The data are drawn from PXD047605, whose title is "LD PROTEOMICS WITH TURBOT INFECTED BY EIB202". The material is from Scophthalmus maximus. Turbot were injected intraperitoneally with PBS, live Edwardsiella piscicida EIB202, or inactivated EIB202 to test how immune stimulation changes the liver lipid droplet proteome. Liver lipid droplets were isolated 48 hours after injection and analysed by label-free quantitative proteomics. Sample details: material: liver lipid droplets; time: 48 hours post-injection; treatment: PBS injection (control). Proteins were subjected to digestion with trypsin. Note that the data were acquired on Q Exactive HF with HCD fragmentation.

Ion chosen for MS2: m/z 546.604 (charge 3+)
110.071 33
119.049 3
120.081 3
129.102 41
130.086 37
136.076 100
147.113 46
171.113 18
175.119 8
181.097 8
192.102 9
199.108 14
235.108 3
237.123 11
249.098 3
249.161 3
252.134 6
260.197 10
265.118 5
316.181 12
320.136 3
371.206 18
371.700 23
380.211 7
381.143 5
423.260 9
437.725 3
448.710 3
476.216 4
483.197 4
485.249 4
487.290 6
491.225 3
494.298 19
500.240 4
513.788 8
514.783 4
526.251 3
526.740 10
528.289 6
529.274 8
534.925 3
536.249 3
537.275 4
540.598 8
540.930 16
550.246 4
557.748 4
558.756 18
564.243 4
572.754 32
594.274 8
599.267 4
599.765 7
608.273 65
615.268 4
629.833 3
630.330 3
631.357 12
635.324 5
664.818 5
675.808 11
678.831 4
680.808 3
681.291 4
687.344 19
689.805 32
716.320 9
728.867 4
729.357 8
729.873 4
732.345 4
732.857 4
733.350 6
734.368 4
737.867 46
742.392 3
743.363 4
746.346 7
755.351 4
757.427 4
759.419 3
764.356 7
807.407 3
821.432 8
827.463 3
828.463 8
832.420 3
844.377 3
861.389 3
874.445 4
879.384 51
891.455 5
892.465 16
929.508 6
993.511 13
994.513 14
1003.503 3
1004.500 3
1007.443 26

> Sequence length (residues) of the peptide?
It contains 13 residues.

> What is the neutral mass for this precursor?
1636.790 Da, calculated as (m/z − 1.00728) × 3.

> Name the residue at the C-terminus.
That is lysine (K).

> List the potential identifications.
YTDRVEDQHAYIK [high]

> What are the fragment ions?
110.07 (Imm-H), 129.10 (y1-H2O), 130.09 (y1-NH3), 136.08 (Imm-Y), 147.11 (y1), 235.11 (int. AY), 237.12 (a2), 260.20 (y2), 265.12 (b2), 316.18 (y5^2), 371.21 (int. DRV), 371.70 (y6-NH3^2), 380.21 (y6^2), 423.26 (y3), 437.73 (y7^2), 485.25 (int. HAYI), 494.30 (y4), 536.25 (b4), 540.60 (p-H2O^3), 540.93 (p-NH3^3), 564.24 (b9-NH3^2), 572.75 (b9^2), 599.27 (b10-H2O^2), 599.77 (b10-NH3^2), 608.27 (b10^2), 629.83 (y10^2), 630.33 (y10^2 isotope), 631.36 (y5), 678.83 (y11-NH3^2), 681.29 (b11-NH3^2), 687.34 (y11^2), 689.81 (b11^2), 728.87 (y12-H2O^2), 729.36 (y12-NH3^2), 737.87 (y12^2), 742.39 (y6-NH3), 746.35 (b12^2), 759.42 (y6), 764.36 (b6), 874.45 (y7), 879.38 (b7), 1007.44 (b8)

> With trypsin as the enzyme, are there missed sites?
Yes: after R4 (1 in all).

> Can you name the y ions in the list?
y1, y2, y3, y4, y5, y6, y7, y10, y11 and y12.

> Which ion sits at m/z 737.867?
Assignment for m/z 737.867: y12^2, i.e. the last 12 residues (TDRVEDQHAYIK), charge 2+.